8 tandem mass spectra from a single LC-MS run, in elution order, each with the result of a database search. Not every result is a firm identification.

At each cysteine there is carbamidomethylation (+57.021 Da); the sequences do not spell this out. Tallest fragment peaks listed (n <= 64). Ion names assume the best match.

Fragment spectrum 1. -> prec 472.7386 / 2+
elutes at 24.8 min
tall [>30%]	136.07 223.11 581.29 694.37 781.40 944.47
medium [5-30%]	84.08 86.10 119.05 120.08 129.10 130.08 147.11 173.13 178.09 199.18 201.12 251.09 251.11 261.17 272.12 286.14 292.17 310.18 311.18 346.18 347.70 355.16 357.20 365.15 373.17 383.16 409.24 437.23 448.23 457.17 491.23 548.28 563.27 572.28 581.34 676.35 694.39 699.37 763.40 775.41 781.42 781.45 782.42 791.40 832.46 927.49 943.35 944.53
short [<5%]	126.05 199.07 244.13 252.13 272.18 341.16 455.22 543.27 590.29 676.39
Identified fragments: y1 147.11 | y5 581.29 | y6 694.37 | y6(2+) 347.70 | y7 781.40 | b2 251.11 | y1-H2O 129.10 | y1-NH3 130.08 | y7-H2O 763.40 | b3-H2O 346.18 | a2 223.11 | parent 944.47 | internal SI-CO 173.13 | internal SI 201.12 | Imm-L/I 86.10 | Imm-F 120.08 | Imm-Y 136.07
Interpretation: YSIEAFSK - 40% or something else - 60%

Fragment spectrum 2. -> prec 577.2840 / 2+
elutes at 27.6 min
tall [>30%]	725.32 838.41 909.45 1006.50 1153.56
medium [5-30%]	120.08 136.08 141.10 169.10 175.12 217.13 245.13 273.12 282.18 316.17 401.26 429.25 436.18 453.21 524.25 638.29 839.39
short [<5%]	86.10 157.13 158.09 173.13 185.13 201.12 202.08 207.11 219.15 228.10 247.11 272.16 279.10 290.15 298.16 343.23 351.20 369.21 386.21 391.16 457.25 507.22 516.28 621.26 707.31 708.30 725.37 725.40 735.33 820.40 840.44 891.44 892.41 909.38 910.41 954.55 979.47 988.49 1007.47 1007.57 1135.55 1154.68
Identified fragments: y1 175.12 | y2 290.15 | y3 453.21 | y4 524.25 | y5 638.29 | y6 725.32 | y7 838.41 | y8 909.45 | y9 1006.50 | b2 245.13 | b3 316.17 | b4 429.25 | b5 516.28 | y1-NH3 158.09 | y2-NH3 273.12 | y3-NH3 436.18 | y4-NH3 507.22 | y5-NH3 621.26 | y6-H2O 707.31 | y6-NH3 708.30 | y7-H2O 820.40 | y8-H2O 891.44 | y8-NH3 892.41 | y9-H2O 988.49 | b3-H2O 298.16 | a2 217.13 | a4 401.26 | parent 1153.56 | internal PA-CO 141.10 | internal AL-CO 157.13 | internal PA 169.10 | internal LS-CO 173.13 | internal AL 185.13 | internal LS 201.12 | internal SN 202.08 | internal ALS 272.16 | internal YD 279.10 | internal PAL 282.18 | internal PALS 369.21 | Imm-L/I 86.10 | Imm-F 120.08 | Imm-Y 136.08
Interpretation: FPALSNAYDR - 99%
Backbone bonds with an ion: 9 of 9
Residues the ladder does not order: none

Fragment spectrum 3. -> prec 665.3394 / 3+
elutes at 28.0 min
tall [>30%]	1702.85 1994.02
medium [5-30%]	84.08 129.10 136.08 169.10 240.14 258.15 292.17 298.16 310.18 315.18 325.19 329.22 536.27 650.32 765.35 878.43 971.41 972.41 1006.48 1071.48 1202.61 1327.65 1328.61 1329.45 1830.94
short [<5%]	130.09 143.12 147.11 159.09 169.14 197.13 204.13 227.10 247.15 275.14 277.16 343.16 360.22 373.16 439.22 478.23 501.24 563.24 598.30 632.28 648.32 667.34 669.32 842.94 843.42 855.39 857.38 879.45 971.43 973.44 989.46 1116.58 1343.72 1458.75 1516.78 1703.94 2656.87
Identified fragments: y1 147.11 | y2 310.18 | y3 439.22 | y4 536.27 | y5 650.32 | y6 765.35 | y7 878.43 | y8 1006.48 | y10 1202.61 | y12 1516.78 | y14 1702.85 | y15 1830.94 | b2 292.17 | b4 478.23 | b9 1116.58 | b12 1458.75 | y1-H2O 129.10 | y8-NH3 989.46 | b2-NH3 275.14 | internal PVQ 325.19 | internal IDN 343.16 | internal KGEW 501.24 | internal PVQIDN 667.34 | Imm-K-NH3 84.08 | Imm-Y 136.08 | Imm-W 159.09
Interpretation: YKGEWKPVQIDNPEYK - 99%
Backbone bonds with an ion: 12 of 15
Residues the ladder does not order: G3-E4, W5-K6, P7-V8

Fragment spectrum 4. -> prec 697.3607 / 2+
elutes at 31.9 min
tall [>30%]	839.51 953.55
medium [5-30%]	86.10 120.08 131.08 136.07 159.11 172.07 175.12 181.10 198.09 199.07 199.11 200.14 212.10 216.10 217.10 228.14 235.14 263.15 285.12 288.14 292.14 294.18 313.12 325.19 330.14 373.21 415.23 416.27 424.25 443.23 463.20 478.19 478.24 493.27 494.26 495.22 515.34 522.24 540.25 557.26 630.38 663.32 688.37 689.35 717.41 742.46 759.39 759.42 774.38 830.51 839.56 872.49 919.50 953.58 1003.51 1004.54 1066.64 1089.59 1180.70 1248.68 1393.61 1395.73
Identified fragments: y1 175.12 | y4 478.24 | y6 688.37 | y7 759.39 | y8 872.49 | b4 522.24 | b9 1003.51 | y9-H2O(2+) 493.27 | a2 235.14 | Imm-L/I 86.10 | Imm-Y 136.07
Interpretation: VYQMLAPLSTDR - 90%
Backbone bonds with an ion: 6 of 11
Residues the ladder does not order: V1-M4, P7-L8, T10-D11

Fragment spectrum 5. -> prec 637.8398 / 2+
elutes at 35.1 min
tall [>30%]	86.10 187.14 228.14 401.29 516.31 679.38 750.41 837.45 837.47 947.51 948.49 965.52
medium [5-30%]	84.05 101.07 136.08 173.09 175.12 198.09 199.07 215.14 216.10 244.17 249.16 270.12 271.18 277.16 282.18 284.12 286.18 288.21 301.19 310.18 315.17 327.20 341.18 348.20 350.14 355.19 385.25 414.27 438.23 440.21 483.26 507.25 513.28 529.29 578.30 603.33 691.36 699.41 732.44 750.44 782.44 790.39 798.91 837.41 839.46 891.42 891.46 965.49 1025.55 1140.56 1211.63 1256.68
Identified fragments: y1 175.12 | y2 288.21 | y3 401.29 | y4 516.31 | y5 679.38 | y6 750.41 | y7 837.45 | y8 965.52 | y8(2+) 483.26 | b3 310.18 | b4 438.23 | y2-NH3 271.18 | y8-H2O 947.51 | y8-NH3 948.49 | b5-H2O 507.25 | b6-H2O 578.30 | a3 282.18 | internal VQ 228.14 | internal VQS 315.17 | internal VVQ 327.20 | internal AYD 350.14 | Imm-L/I 86.10 | Imm-Q 101.07 | Imm-Y 136.08
Interpretation: (pyro)-QVVQSAYDIIR - 99%
Backbone bonds with an ion: 8 of 10
Residues the ladder does not order: Q1-V3

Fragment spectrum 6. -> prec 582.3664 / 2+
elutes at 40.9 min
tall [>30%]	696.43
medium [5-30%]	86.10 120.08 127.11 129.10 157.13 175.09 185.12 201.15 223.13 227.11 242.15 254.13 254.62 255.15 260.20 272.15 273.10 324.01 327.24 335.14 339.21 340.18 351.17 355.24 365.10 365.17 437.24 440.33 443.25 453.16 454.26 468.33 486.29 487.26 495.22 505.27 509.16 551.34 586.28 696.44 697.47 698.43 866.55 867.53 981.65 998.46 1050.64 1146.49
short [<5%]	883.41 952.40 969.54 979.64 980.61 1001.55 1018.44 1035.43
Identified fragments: no assignments
Interpretation: no confident match

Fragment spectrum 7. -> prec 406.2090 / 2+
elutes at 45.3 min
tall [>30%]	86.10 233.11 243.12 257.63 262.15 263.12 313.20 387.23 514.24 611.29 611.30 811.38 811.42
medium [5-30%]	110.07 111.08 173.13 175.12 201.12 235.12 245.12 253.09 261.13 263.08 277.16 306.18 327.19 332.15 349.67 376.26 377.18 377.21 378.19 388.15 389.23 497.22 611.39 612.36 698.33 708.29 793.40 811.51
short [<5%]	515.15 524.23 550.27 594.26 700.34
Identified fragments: y1 175.12 | y2 262.15 | y3 377.18 | y4 514.24 | y4(2+) 257.63 | y5 611.29 | y6 698.33 | y6(2+) 349.67 | b2 201.12 | b5 550.27 | y5-NH3 594.26 | a2 173.13 | Imm-L/I 86.10 | Imm-H 110.07
Interpretation: ISPHDSR - 95%
Backbone bonds with an ion: 6 of 6
Residues the ladder does not order: none

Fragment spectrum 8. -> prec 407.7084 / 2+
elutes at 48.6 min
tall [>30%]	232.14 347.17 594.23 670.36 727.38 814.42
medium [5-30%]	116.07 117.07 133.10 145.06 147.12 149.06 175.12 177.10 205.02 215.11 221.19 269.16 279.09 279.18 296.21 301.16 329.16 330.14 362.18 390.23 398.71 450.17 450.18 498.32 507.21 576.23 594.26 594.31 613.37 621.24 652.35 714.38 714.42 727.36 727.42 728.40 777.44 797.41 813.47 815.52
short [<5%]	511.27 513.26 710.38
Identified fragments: no assignments
Interpretation: unknown

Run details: Sample organism: Schistosoma haematobium. First in-depth proteomic characterisation of Schistosoma haematobium extracts that interact with the host: adult excretory/secretory products, adult tegument, egg excretory/secretory products and soluble egg antigens. Adult ES, tegument and egg ES were fractionated by OFFGEL electrophoresis into 24 fractions per replicate, while soluble egg antigen samples were digested in solution; numbers of replicates differ between extracts. Experimental condition: run type: fraction series; strain: Egyptian strain; extract: OFFGEL fraction, trypsin digest; fraction: 10. Digest: trypsin. The mass spectrometer was TripleTOF 5600.